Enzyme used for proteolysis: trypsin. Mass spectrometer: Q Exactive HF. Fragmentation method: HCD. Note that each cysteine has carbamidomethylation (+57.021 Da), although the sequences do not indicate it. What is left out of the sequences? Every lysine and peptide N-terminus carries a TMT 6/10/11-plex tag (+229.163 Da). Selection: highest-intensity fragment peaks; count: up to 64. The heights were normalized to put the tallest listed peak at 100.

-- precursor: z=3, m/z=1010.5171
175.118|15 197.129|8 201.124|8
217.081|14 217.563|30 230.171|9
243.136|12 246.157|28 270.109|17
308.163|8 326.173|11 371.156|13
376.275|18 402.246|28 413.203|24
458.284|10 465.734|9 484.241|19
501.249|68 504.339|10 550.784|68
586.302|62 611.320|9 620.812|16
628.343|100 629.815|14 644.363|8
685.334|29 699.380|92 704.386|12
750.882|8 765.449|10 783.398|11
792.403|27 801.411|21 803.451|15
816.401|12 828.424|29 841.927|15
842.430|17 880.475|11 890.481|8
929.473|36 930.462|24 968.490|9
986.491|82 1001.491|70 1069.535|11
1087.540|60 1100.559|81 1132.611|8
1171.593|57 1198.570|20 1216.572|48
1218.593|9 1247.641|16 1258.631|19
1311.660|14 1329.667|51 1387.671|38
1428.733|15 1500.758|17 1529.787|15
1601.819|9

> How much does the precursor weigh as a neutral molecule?
Computed: 3028.529 Da. Method: (m/z − 1.00728) × 3.

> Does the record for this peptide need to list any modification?
No, nothing to report.

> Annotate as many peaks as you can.
y1 at 175.118 | y2 at 246.157 | y4 at 402.246 | y6 at 628.343 | y7 at 699.380 | y8 at 828.424 | y9 at 929.473 | y10 at 986.491 | y11 at 1087.540 | y12 at 1216.572 | y13 at 1329.667 | y14 at 1428.733 | y15 at 1529.787 | b2 at 458.284 | b3 at 644.363 | b5 at 816.401 | b6 at 930.462 | b7 at 1001.491 | b8 at 1100.559 | b9 at 1171.593 | b10 at 1258.631 | b11 at 1387.671 | b12 at 1500.758 | b13 at 1601.819 | y6-NH3 at 611.320 | y10-H2O at 968.490 | y11-H2O at 1069.535 | y12-H2O at 1198.570 | y13-H2O at 1311.660 | int(TV) at 201.124 | int(SE) at 217.081 | int(EI) at 243.136 | whole tag at 230.171

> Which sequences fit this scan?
{"IDWGDNAVASEITVLETGTEAPEGVAR": "99%"}
Probably mixed in: DYPVVSIEDPFDQDDWDAWQK/3 at m/z 1009.49, with y1 at 376.275 | y2 at 504.339 | b4 at 704.386 | b5 at 803.451 | b6 at 890.481 | b8 at 1132.611 | b9 at 1247.641